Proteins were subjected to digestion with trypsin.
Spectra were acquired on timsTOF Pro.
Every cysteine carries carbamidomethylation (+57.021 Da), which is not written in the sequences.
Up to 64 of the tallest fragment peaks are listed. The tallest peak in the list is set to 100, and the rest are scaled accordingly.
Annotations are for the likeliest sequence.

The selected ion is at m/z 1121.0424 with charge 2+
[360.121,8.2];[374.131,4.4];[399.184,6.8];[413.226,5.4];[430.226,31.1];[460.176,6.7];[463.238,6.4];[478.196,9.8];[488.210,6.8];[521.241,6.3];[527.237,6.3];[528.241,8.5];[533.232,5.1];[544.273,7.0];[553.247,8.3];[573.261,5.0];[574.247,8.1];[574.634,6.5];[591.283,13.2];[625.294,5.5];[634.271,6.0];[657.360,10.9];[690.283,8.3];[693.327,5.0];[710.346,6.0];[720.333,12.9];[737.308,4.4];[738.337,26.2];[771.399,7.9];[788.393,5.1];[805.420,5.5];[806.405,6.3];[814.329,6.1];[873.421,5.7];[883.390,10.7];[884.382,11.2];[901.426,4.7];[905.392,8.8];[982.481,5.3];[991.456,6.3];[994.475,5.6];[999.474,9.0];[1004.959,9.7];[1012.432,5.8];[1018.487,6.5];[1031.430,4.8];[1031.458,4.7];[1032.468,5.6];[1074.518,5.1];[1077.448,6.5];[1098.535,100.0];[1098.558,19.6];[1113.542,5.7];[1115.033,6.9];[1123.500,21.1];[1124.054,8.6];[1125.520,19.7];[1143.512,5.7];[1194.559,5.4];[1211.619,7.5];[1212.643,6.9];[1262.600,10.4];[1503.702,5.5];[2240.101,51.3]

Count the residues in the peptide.
A total of 19 residues.

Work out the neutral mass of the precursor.
The expression (m/z − 1.00728) × 2 evaluates to 2240.070 Da.

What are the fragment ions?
[(1098.535, "y10+"), (430.226, "y4+"), (738.337, "b6+"), (1125.520, "b9-H2O+"), (591.283, "b5+"), (720.333, "b6-H2O+"), (884.382, "b7-NH3+"), (657.360, "y6+"), (883.390, "b7-H2O+"), (478.196, "b4+"), (574.247, "b5-NH3+"), (771.399, "y7+"), (1211.619, "y11+"), (544.273, "y5+"), (460.176, "b4-H2O+"), (527.237, "y5-NH3+"), (710.346, "a6+"), (1012.432, "b8-H2O+"), (573.261, "b5-H2O+"), (901.426, "b7+"), (374.131, "b3-NH3+")]

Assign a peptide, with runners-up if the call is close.
FENSLFYELPTENINPDAK
Confidence in the match: confident

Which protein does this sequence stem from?
2TM domain-containing protein (SAMN05444388_102487, A0A1M6WWH5), residues 235 to 253.